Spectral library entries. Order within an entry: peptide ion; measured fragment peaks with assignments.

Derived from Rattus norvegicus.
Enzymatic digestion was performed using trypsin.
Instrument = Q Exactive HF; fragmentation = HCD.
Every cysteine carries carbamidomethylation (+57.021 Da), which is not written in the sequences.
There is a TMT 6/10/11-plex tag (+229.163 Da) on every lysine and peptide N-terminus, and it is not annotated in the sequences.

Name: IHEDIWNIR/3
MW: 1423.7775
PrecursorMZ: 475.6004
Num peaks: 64
100.1128 5
101.0715 6
102.0555 18 imm. E
110.0718 46 imm. H
120.0811 58
136.0759 23
159.0918 17 imm. W
166.0867 18
175.1194 19 y1
216.9378 9
216.9618 8
226.6633 16
230.1705 44 cleaved tag
232.1407 8
233.1289 94
237.1682 5
237.6700 6
240.6610 15 b2 2+
248.1816 5
261.1240 31
288.2029 7 y2
305.1830 9 b3 2+
307.6751 6
311.6980 8
315.2589 8 a1
325.7003 6
343.2545 23 b1
348.1557 11
362.6952 62 b4 2+
376.2761 78
385.2207 5 y3-NH3
393.2356 5
402.2462 18 y3
405.2411 7
448.2209 5
459.2762 7
466.2868 6
466.7751 8
473.3291 28
480.3140 22 b2
485.3320 10
500.3035 17
505.3161 6
543.3090 7
546.3831 12
572.3636 5
588.3257 39 y4
591.3564 5
603.4042 30
613.3849 5
614.3865 6
671.3685 36
672.3572 8
673.3883 5
690.4372 100
701.4113 16 y5
724.3853 17 b4
752.4658 5
756.4567 5
779.4395 12
784.4583 11
816.4404 13 y6
853.5011 25
945.4782 5 y7
Confidence: 99%

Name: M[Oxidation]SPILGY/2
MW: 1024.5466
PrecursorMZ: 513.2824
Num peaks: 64
101.0715 5
102.0553 6
110.0716 23
119.0494 4
120.0811 21
133.0435 12
136.0760 74 imm. Y
143.1183 5 internal-LG-CO
165.0548 28
171.1129 12 internal-LG
175.1193 8
182.0815 100 y1
183.1491 5
193.0976 49
213.0868 9
216.0986 9
221.0921 3 y2-H2O
230.1707 29 cleaved tag
232.6225 4
239.1030 76 y2
248.1814 11
249.1599 6
267.1514 23
281.1497 4
284.1581 5
304.3015 5
323.6938 9
326.1714 7
340.7014 7
352.1884 6 y3
376.2762 28
377.2052 11 b1
395.2049 4
397.2415 5
400.2372 5 b2-CH4SO
408.7355 14
440.2834 6
446.2282 7 b2-H2O
464.2389 41 b2
489.3607 20
499.2980 9
503.2808 6
531.2807 4
567.3071 9
582.3849 20
585.3588 6
588.4294 5
610.3774 37 b4-CH4SO
618.8900 4
646.3824 33 a4
673.3820 5
674.3760 94 b4
680.3959 6
689.3810 4
695.4661 9
723.4634 25 b5-CH4SO
750.4166 9
759.4626 7 a5
772.4208 3
780.4782 11 b6-CH4SO
787.4585 21 b5
793.4722 8
844.4797 12 b6
1005.5495 4
Confidence: 99%

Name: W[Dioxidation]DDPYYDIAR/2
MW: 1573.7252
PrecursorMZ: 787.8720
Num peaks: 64
101.0715 9
110.0717 5
112.0875 5 imm. R-NH3
136.0760 18 imm. Y
158.0928 7 y1-NH3
173.1500 5
175.1193 57 y1
176.1598 5
229.1322 7 y2-NH3
230.1706 58 cleaved tag
240.0979 5
248.1812 9
273.2126 13
331.2172 6
345.1970 12
359.2460 45
376.2767 29
448.2402 25 b1
487.2669 6
504.3344 8
539.2143 7 internal-DPYY
558.3051 9
563.2665 27 b2
607.3275 5
632.3948 9
671.3957 8
672.4052 9
673.3828 7
678.2944 95 b3
689.3591 8
717.3919 19
722.3555 8
742.4386 5
743.4333 6
755.9271 10
760.4220 8
761.4344 10
778.9121 14
779.4121 19
801.4578 8
857.4592 14
858.4577 19
888.4980 6
889.4932 6
897.4487 100 y7
904.4623 6
938.4109 9 b5
971.5399 7
1012.4703 11 y8
1013.4884 8
1017.5337 6
1018.5340 8
1088.5791 5
1117.6132 5
1127.5023 12 y9
1216.4749 18
1230.6216 7
1345.6237 6
1400.7079 9
1416.7020 9
1417.6831 18
1418.6670 18
1420.6525 18
1421.6194 7
Confidence: 90%